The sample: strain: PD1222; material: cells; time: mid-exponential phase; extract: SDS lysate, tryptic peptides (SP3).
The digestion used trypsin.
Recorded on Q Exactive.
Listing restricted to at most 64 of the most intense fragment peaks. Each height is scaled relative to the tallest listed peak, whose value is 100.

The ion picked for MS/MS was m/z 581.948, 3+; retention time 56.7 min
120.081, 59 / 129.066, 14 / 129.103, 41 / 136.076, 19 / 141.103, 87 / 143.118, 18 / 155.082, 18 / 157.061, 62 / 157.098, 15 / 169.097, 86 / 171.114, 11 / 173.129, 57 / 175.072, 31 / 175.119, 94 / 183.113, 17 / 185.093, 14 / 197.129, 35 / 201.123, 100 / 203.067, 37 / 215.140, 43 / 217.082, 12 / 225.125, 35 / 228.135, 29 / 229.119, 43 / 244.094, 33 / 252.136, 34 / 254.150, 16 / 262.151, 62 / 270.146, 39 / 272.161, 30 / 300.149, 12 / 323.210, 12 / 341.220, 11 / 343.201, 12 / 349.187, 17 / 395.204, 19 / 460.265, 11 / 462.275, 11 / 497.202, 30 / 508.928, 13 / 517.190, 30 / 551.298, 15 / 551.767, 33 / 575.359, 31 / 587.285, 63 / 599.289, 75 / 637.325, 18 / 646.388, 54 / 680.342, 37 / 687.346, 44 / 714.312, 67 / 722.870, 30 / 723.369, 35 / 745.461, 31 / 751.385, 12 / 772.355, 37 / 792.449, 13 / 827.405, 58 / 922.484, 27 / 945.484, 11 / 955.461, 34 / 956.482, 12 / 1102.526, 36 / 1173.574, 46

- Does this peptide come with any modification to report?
  Nope.

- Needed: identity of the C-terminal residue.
  Arginine (R)

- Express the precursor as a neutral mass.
  With 1.00728 as the proton mass, (m/z − 1.00728) × 3 = 1742.822 Da.

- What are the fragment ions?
  120.081 immonium F
175.072 a2
175.119 y1
203.067 b2
252.136 int. PAT-H2O
254.150 int. ATV-H2O
262.151 y2
270.146 int. PAT
272.161 int. ATV
300.149 y5²⁺
343.201 int. ATVA
551.767 y9²⁺
587.285 y10²⁺
599.289 y5
687.346 y12²⁺
714.312 y6
722.870 y13²⁺
723.369 y13²⁺ 13C
827.405 y7
955.461 y8
1102.526 y9
1173.574 y10

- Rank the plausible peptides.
  SDPATVAFQLDHAESR (99%)

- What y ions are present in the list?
  y1, y2, y5, y6, y7, y8, y9, y10, y12 and y13.

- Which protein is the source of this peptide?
  3-methylmercaptopropionyl-CoA ligase (Pden_1108, A1B122), residues 103 to 118.